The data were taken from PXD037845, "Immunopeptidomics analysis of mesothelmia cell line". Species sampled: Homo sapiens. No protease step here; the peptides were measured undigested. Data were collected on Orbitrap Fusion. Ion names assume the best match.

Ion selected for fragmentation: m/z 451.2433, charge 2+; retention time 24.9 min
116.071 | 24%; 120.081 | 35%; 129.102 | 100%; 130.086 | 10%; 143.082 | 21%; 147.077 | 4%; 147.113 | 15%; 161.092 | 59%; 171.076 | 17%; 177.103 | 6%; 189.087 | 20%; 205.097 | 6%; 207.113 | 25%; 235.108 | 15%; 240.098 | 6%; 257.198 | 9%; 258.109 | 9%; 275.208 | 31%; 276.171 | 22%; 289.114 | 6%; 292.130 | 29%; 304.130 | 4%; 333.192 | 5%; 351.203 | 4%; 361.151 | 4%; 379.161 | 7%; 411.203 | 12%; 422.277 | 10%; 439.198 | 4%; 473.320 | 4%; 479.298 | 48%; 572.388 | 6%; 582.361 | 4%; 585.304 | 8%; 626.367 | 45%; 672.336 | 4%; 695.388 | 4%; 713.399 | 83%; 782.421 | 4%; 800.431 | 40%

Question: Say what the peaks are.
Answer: y1 +K 147.113; y2 +K 275.208; y3 +F 422.277; y4 +G 479.298; y5 +F 626.367; y6 +S 713.399; y7 +S 800.431; b2 +TS 189.087; y1-H2O 129.102; y1-NH3 130.086; y2-H2O 257.198; y6-H2O 695.388; y7-H2O 782.421; b2-H2O 171.076; b3-H2O 258.109; a2 161.092; internal FG-CO 177.103; internal FG 205.097; internal SF-CO 207.113; internal SF 235.108; internal FK 276.171; internal SFG 292.130; internal GFK 333.192; internal SSFG 379.161; internal SFGF 439.198; Imm-F 120.081

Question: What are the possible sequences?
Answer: TSSFGFKK (99%)

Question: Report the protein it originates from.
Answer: Neuron navigator 3 (NAV3, Q8IVL0), residues 1062 to 1069.

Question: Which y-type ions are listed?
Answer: y1, y2, y3, y4, y5, y6 and y7.

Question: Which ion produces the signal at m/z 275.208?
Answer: m/z 275.208 is identified as y2, representing the last 2 residues (KK), charge 1+.

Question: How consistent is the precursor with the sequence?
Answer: Expected m/z 451.2425; deviation +1.7 ppm.